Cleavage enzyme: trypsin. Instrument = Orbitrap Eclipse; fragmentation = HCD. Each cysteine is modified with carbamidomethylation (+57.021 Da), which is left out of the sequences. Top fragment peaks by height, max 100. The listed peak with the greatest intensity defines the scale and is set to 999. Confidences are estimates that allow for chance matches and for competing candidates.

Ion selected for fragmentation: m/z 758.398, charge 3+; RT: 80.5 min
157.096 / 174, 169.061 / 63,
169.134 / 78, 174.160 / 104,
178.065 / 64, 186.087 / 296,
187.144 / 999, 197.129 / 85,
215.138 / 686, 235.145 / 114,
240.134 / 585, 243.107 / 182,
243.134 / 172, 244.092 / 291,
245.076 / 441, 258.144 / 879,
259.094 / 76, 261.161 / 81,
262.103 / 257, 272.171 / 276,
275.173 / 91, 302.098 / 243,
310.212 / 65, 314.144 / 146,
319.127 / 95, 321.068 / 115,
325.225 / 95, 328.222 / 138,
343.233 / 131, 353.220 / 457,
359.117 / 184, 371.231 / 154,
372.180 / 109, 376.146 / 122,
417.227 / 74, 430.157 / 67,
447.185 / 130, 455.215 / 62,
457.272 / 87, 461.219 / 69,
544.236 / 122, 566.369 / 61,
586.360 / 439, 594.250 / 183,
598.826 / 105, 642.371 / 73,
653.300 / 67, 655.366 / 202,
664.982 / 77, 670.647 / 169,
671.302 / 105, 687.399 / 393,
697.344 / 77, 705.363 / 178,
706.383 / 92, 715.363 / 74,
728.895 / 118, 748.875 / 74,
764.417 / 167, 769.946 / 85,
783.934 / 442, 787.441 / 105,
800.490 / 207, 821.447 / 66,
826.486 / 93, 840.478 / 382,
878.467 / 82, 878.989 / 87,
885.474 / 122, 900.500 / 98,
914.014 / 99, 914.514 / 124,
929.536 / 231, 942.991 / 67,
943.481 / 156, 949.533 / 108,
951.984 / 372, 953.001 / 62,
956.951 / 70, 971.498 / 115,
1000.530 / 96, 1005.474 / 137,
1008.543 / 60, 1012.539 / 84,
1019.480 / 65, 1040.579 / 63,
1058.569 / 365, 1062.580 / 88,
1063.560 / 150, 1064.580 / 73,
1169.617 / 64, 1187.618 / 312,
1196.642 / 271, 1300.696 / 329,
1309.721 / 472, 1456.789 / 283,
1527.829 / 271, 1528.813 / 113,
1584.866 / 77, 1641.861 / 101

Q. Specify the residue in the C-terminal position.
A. D = aspartate.

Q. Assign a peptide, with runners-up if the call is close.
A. GVTIPYRPKPSSSPVIFAGGQD
Chance of being right: 0.99

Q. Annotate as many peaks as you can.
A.
157.096  b2
186.087  internal AGG
240.134  b3-H2O
243.107  internal GGQ
244.092  y2-H2O
245.076  y2-NH3
258.144  b3
262.103  y2
302.098  y3-NH3
310.212  internal PVI
314.144  internal AGGQ
319.127  y3
343.233  a4
353.220  b4-H2O
359.117  y4-NH3
371.231  b4
376.146  y4
417.227  internal PYR
430.157  y5-NH3
447.185  y5
594.250  y6
642.371  b12 2+
783.934  b15 2+
787.441  b7
840.478  b16 2+
914.014  b17 2+
914.514  b17 2+ isotope
942.991  y18-H2O 2+
943.481  y18-NH3 2+
949.533  b18 2+
951.984  y18 2+
1008.543  y19 2+